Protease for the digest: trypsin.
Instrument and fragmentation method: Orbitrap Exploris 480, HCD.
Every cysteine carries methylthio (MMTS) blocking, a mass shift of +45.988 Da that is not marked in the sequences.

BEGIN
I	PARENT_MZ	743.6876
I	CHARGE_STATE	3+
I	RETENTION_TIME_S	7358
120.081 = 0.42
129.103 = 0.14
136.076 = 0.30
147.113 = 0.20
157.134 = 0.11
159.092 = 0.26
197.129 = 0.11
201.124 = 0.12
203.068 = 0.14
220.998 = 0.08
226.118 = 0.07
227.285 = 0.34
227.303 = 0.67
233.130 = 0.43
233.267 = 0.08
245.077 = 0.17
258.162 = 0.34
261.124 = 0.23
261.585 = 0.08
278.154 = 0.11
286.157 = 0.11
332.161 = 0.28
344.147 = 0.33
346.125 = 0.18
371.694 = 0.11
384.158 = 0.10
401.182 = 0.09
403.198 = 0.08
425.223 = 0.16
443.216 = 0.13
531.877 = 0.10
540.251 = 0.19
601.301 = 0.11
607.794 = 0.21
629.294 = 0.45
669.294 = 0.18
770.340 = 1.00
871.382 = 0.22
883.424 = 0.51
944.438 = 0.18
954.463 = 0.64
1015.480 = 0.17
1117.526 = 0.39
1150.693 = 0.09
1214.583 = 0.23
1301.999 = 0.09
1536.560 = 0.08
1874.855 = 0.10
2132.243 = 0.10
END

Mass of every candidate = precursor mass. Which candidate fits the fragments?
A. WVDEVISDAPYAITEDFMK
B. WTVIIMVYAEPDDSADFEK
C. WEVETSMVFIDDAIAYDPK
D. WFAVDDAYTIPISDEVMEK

A, peptide WVDEVISDAPYAITEDFMK.

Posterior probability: 99%
Peak identities: y6 770.340, y8 954.463, y7 883.424, b5 629.294, immonium F 120.081, y9 1117.526, a2 258.162, int VDE 344.147, immonium Y 136.076, int APY 332.161, immonium W 159.092, y10 1214.583, y2-NH3 261.124, y10^2 607.794, y1 147.113, y4 540.251, int TED 346.125, b8 944.438, y5 669.294, b9 1015.480, int DE 245.077, y3 425.223, y1-H2O 129.103, int SD 203.068, int VDEV 443.216, int IS 201.124, a5 601.301, b2 286.157, y2 278.154, b3 401.182, int APYA 403.198